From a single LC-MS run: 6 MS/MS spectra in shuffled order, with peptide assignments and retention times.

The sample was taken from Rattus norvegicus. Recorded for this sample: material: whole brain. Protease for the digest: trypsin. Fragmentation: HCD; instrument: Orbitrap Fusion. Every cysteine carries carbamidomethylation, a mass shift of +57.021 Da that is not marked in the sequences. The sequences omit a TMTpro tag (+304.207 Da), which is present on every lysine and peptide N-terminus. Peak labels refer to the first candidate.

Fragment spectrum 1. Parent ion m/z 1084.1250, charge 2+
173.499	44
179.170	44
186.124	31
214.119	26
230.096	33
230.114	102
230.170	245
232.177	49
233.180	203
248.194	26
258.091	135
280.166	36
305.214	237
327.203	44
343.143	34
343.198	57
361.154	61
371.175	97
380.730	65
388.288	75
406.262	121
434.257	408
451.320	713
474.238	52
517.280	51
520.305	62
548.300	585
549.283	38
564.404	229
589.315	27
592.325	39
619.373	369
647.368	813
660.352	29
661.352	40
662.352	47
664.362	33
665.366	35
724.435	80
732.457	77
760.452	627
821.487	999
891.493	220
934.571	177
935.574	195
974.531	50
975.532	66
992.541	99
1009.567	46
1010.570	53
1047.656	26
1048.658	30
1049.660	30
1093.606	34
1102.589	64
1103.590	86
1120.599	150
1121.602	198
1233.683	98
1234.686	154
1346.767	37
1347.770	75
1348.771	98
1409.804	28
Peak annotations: 451.320 y1 +K | 564.404 y2 +I | 724.435 y3 +C | 821.487 y4 +P | 934.571 y5 +L | 1047.656 y6 +I | 434.257 b1 +E | 548.300 b2 +N | 647.368 b3 +V | 760.452 b4 +I | 891.493 b5 +M | 992.541 b6 +T | 1120.599 b7 +Q | 1233.683 b8 +I | 1346.767 b9 +L | 974.531 b6-H2O | 1102.589 b7-H2O | 406.262 a1 | 520.305 a2 | 619.373 a3 | 732.457 a4 | 186.124 int NV-CO | 214.119 int NV | 230.096 int PC-CO | 230.114 int TQ | 258.091 int PC | 327.203 int NVI | 343.143 int MTQ-H2O | 343.198 int TQI | 361.154 int MTQ | 371.175 int LPC | 474.238 int IMTQ | 305.214 tag ion | 935.574 y5+i | 1048.658 y6+i | 1049.660 y6+2i | 1103.590 b7-H2O+i | 1121.602 b7+i
Sequence: ENVIMTQILPCIK
How sure: confident, 99%
Other contenders: n/a
Eluted at 94.6 min

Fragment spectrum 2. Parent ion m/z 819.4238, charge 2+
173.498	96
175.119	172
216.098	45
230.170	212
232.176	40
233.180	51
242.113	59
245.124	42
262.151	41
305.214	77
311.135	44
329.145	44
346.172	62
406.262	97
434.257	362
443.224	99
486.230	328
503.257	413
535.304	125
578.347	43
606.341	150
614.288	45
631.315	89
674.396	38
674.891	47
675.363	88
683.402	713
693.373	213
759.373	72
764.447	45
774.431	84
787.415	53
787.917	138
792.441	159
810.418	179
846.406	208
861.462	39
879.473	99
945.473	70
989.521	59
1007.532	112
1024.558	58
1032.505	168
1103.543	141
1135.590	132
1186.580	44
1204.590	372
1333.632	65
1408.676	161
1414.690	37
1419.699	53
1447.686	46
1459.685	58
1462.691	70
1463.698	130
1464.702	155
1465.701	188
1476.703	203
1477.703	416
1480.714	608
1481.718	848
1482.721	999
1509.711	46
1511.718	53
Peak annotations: 175.119 y1 +R | 262.151 y2 +S | 503.257 y5 +PGS | 631.315 y6 +Q | 759.373 y7 +Q | 846.406 y8 +S | 945.473 y9 +V | 1032.505 y10 +S | 1103.543 y11 +A | 1204.590 y12 +T | 434.257 b1 +E | 535.304 b2 +T | 606.341 b3 +A | 693.373 b4 +S | 792.441 b5 +V | 879.473 b6 +S | 1007.532 b7 +Q | 1135.590 b8 +Q | 245.124 y2-NH3 | 486.230 y5-NH3 | 614.288 y6-NH3 | 1186.580 y12-H2O | 675.363 b4-H2O | 774.431 b5-H2O | 861.462 b6-H2O | 989.521 b7-H2O | 406.262 a1 | 578.347 a3 | 764.447 a5 | 810.418 p-H2O^2 | 216.098 int SQ | 242.113 int PGS | 329.145 int PGSS | 443.224 int VSQQ | 305.214 tag ion
Sequence: ETASVSQQPGSSR
How sure: confident, 99%
Other contenders: n/a
Eluted at 13.5 min

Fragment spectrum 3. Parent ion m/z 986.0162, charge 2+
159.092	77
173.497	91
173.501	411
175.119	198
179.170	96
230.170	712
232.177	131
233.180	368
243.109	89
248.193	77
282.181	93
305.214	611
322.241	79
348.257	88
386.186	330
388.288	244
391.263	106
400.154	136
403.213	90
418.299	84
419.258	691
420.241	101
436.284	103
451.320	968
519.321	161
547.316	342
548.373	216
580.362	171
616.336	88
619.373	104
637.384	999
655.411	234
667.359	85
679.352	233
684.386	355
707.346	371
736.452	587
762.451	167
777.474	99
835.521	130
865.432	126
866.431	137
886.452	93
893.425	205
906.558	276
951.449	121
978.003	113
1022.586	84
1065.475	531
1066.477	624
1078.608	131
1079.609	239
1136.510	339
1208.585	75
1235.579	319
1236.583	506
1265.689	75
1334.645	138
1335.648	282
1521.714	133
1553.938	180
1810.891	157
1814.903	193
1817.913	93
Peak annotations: 451.320 y1 +K | 580.362 y2 +E | 637.384 y3 +G | 736.452 y4 +V | 835.521 y5 +V | 906.558 y6 +A | 1078.608 y8 +GD | 419.258 b1 +N | 547.316 b2 +Q | 707.346 b3 +C | 893.425 b4 +W | 1065.475 b6 +GD | 1136.510 b7 +A | 1235.579 b8 +V | 1334.645 b9 +V | 619.373 y3-H2O | 391.263 a1 | 519.321 a2 | 679.352 a3 | 865.432 a4 | 159.092 W immonium | 305.214 tag ion | 866.431 a4+i | 1066.477 b6+i
Sequence: NQCWGDAVVGEK
How sure: confident, 99%
Other contenders: n/a
Eluted at 53.4 min

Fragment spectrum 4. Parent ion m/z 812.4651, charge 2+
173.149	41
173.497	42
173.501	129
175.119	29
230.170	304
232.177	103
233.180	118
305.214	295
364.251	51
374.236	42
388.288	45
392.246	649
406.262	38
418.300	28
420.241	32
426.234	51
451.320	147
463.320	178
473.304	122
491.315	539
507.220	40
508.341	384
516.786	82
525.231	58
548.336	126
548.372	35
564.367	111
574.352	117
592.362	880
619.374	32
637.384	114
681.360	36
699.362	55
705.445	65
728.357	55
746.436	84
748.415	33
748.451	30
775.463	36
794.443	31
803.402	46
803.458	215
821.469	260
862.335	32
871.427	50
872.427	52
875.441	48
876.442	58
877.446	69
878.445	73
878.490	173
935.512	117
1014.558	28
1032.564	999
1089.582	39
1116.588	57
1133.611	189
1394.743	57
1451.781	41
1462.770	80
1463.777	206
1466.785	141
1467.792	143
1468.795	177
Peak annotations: 451.320 y1 +K | 508.341 y2 +G | 637.384 y3 +E | 821.469 y5 +PS | 878.490 y6 +G | 935.512 y7 +G | 1032.564 y8 +P | 516.786 y8^2 | 1133.611 y9 +T | 392.246 b1 +S | 491.315 b2 +V | 592.362 b3 +T | 746.436 b5 +PG | 803.458 b6 +G | 1116.588 b9 +PSE | 619.374 y3-H2O | 1014.558 y8-H2O | 473.304 b2-H2O | 574.352 b3-H2O | 364.251 a1 | 463.320 a2 | 564.367 a3 | 775.463 a6 | 525.231 int PGGPSE | 305.214 tag ion
Sequence: SVTPGGPSEGK
How sure: confident, 99%
Other contenders: n/a
Eluted at 24.3 min

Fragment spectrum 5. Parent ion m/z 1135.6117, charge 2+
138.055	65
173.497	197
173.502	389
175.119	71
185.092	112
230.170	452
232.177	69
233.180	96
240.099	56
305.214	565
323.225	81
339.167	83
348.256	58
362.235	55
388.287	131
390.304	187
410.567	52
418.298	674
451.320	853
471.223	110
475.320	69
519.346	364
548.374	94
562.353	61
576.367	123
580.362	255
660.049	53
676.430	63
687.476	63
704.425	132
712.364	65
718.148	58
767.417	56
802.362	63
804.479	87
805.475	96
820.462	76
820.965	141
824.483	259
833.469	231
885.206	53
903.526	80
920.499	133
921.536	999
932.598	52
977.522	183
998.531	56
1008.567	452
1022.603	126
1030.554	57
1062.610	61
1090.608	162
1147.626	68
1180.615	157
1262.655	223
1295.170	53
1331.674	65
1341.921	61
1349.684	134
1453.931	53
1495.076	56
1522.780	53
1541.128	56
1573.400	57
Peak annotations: 451.320 y1 +K | 580.362 y2 +E | 824.483 y4 +PF | 921.536 y5 +P | 1008.567 y6 +S | 1180.615 y8 +GD | 418.298 b1 +L | 519.346 b2 +T | 576.367 b3 +G | 704.425 b4 +Q | 833.469 b5 +E | 920.499 b6 +S | 977.522 b7 +G | 1090.608 b8 +L | 1147.626 b9 +G | 1262.655 b10 +D | 1349.684 b11 +S | 562.353 y2-H2O | 903.526 y5-H2O | 1331.674 b11-H2O | 390.304 a1 | 548.374 a3 | 676.430 a4 | 805.475 a5 | 1062.610 a8 | 185.092 int SP | 471.223 int PPFE | 305.214 tag ion
Sequence: LTGQESGLGDSPPFEK
How sure: confident, 99%
Other contenders: n/a
Eluted at 70.1 min

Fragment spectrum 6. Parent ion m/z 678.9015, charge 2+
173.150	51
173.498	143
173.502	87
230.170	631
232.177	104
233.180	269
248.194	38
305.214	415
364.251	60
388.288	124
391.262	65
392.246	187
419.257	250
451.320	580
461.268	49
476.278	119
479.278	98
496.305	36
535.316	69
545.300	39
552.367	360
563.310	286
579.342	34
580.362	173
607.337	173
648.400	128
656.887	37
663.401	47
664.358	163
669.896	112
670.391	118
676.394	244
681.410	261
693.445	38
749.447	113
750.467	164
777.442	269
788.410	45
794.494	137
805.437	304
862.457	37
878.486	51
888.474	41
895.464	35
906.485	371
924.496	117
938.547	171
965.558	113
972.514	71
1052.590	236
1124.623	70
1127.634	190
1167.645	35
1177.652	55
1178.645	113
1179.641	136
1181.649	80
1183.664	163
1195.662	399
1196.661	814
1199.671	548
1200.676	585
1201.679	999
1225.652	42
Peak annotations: 451.320 y1 +K | 580.362 y2 +E | 693.445 y3 +L | 750.467 y4 +G | 965.558 y6 +SQ | 392.246 b1 +S | 479.278 b2 +S | 607.337 b3 +Q | 664.358 b4 +G | 777.442 b5 +L | 906.485 b6 +E | 461.268 b2-H2O | 888.474 b6-H2O | 364.251 a1 | 579.342 a3 | 749.447 a5 | 878.486 a6 | 669.896 p-H2O^2 | 670.391 p-NH3^2 | 305.214 tag ion
Sequence: SSQGLEK
How sure: confident, 99%
Other contenders: n/a
Eluted at 23.1 min